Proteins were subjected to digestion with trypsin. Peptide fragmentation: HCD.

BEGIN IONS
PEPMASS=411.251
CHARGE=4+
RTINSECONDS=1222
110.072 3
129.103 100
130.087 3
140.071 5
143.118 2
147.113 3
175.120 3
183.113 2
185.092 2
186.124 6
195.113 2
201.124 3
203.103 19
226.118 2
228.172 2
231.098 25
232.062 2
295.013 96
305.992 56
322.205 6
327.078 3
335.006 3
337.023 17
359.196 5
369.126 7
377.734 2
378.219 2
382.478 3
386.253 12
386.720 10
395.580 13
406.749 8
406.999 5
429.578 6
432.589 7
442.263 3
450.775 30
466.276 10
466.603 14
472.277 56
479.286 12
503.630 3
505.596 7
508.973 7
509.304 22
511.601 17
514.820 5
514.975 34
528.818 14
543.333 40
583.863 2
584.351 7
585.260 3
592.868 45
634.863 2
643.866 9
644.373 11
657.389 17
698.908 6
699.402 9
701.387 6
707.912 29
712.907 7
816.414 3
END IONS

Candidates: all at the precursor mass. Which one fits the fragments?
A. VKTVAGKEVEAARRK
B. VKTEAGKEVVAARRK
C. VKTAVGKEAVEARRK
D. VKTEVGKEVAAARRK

Option D: VKTEVGKEVAAARRK. Count of matched b and y ions: 6 for A, 8 for B, 6 for C and 12 for D.

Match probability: 0.99
Assigned peaks: 129.103 -> y1-H2O | 130.087 -> y1-NH3 | 147.113 -> y1 | 228.172 -> b2 | 359.196 -> int. KTE | 386.253 -> y7++ | 395.580 -> y11+++ | 406.749 -> precursor-H2O++++ | 406.999 -> precursor-NH3++++ | 442.263 -> y8-NH3++ | 450.775 -> y8++ | 472.277 -> y13+++ | 514.820 -> y9++ | 514.975 -> y14+++ | 543.333 -> y10++ | 583.863 -> y11-H2O++ | 592.868 -> y11++ | 657.389 -> y12++ | 698.908 -> y13-H2O++ | 699.402 -> y13-NH3++ | 707.912 -> y13++